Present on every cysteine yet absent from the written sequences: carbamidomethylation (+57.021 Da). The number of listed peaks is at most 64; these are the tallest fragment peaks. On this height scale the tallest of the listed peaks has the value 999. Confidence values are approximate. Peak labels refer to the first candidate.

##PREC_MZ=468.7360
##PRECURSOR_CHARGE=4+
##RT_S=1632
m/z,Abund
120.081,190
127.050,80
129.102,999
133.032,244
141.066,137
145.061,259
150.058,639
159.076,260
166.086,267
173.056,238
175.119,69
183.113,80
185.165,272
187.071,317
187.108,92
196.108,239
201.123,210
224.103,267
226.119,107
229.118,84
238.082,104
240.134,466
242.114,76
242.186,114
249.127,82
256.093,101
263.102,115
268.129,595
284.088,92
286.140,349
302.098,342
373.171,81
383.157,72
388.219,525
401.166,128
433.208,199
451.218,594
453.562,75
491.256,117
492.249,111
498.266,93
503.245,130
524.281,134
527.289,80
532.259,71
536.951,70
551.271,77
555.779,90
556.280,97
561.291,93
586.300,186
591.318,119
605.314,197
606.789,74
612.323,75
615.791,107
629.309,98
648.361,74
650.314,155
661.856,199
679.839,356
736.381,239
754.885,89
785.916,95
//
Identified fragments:
150.058  y1 +M
249.127  y2 +V
492.249  y4 +KD
629.309  y5 +H
551.271  y9++
615.791  y10++ +E
679.839  y11++ +K
453.562  y11+++
736.381  y12++ +I
491.256  y12+++
785.916  y13++ +V
524.281  y13+++
586.300  y15+++ +GE
173.056  b2 +DG
302.098  b3 +E
401.166  b4 +V
754.885  b13++
606.789  y10-H2O++
284.088  b3-H2O
383.157  b4-H2O
145.061  a2
373.171  a4
268.129  GEV-H2O internal
286.140  GEV internal
First choice: DGEVIKESKQEHKDVM
Confidence: 99%
Modified residues: none | Molecular formula: C78H130N22O29S | Calculated mass: 1870.9095 Da | Intensity explained: 37% | Bond coverage: 12 of 15 | From protein: Glial fibrillary acidic protein (GFAP, P14136) | Protein positions: 417-432 | Measured neutral mass: 1870.915 Da | Stretches of unproven order: S8-E11

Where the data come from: The material is from Homo sapiens. Sample details: clinical group: histologically normal; time: adult; material: spinal cord; extract: basic reversed-phase peptide fractionation; method: basic reversed-phase fractionation, LTQ Orbitrap Elite; fraction: 12. These are HCD spectra.